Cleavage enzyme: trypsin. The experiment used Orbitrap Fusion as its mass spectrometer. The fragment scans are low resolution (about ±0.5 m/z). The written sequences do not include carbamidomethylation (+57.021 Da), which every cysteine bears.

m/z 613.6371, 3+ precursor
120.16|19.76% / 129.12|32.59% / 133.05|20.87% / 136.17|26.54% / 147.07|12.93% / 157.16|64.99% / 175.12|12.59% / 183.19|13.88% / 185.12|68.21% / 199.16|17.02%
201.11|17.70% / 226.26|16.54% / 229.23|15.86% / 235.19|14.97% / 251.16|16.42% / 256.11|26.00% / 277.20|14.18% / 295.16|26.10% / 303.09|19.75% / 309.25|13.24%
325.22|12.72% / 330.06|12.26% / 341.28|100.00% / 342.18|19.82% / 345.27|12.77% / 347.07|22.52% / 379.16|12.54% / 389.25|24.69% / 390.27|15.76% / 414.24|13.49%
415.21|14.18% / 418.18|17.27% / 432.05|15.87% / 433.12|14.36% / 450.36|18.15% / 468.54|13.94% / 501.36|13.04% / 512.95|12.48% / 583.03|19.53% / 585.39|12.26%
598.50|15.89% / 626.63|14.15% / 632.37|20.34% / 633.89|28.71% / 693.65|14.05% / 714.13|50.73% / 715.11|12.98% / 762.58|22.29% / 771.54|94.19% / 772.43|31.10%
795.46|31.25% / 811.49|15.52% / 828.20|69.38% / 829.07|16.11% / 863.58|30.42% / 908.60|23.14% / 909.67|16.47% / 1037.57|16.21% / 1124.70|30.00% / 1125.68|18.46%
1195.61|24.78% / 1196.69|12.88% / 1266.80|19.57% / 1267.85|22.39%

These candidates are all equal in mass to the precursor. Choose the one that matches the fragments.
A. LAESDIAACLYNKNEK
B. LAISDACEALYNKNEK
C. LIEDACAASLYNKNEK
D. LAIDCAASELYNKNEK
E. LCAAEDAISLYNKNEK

D

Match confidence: near certain
Peak annotations: 147.07 (y1), 390.27 (y3), 632.37 (y5), 795.46 (y6), 908.60 (y7), 1037.57 (y8), 1124.70 (y9), 1195.61 (y10), 598.50 (y10 2+), 1266.80 (y11), 633.89 (y11 2+), 714.13 (y12 2+), 771.54 (y13 2+), 828.20 (y14 2+), 863.58 (y15 2+), 185.12 (b2), 129.12 (y1-H2O), 762.58 (y13-H2O 2+), 157.16 (a2), 136.17 (immonium Y), 909.67 (y7 M+1), 1125.68 (y9 M+1), 1196.69 (y10 M+1)